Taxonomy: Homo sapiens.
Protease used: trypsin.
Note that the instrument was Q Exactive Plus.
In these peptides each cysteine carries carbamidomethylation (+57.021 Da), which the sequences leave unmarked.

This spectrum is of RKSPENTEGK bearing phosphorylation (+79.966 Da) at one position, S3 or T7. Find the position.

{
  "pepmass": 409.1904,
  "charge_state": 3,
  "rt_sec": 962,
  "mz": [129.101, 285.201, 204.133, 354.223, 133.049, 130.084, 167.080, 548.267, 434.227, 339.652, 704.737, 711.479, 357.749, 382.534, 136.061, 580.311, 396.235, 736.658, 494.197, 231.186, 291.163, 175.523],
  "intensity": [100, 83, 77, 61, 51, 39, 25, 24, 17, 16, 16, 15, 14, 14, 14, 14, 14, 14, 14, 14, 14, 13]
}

Looking at b5++ at 339.652, y4+ at 434.227 and y5+ at 548.267, the match is with S3, not with T7. RKS[Phospho]PENTEGK, with S3 as the site.

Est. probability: 99%
What each peak is: y1-H2O+ (129.101), y1-NH3+ (130.084), y2+ (204.133), b2+ (285.201), b5++ (339.652), b3-H3PO4+ (354.223), y4+ (434.227), y5+ (548.267), b5-H3PO4+ (580.311)